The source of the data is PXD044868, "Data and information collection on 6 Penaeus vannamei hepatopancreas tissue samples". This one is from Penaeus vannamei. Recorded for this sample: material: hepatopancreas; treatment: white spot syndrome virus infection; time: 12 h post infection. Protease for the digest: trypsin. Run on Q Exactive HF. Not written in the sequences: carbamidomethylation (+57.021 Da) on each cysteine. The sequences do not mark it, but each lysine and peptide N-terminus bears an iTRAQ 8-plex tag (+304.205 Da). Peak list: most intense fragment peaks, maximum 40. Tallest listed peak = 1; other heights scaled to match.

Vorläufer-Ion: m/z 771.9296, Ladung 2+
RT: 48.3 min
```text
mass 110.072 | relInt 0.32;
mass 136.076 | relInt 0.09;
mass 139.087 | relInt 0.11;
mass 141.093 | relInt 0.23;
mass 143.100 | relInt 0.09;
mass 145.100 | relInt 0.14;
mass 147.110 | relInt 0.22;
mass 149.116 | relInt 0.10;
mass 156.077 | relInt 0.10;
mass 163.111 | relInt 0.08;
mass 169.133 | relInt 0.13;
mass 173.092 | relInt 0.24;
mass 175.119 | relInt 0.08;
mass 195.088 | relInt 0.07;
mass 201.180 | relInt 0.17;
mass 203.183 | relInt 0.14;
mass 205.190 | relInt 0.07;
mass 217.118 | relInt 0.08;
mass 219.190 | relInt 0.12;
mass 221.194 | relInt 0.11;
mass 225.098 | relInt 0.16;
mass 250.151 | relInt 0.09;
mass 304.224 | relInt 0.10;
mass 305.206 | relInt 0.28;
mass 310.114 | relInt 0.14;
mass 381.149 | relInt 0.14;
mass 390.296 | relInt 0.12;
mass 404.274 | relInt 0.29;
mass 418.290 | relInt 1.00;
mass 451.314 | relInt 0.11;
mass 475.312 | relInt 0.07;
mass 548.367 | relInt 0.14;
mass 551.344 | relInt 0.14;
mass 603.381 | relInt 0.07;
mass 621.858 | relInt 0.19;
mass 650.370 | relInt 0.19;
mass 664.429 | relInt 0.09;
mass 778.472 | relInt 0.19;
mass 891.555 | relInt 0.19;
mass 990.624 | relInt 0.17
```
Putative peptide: VFINLVDHGAPG (confidence 99%)
Molecular formula: C64[13C]7H111N18[15N]O19; Calculated monoisotopic mass: 1541.8509 Da; Mass error: -4.0 ppm; Intensity explained: 35%; Cleavages seen: 9 of 11; Species: Penaeus vannamei; Neutral mass: 1541.845 Da; Peptide ends: one end was not made by the enzyme
Ion assignments:
- y2+ +PG, 173.092
- b1+ +V, 404.274
- b2+ +F, 551.344
- b3+ +I, 664.429
- b4+ +N, 778.472
- b5+ +L, 891.555
- b6+ +V, 990.624
- b8++ +DH, 621.858
- b9++ +G, 650.370
- internal DHG, 310.114
- internal DHGA, 381.149
- immonium H, 110.072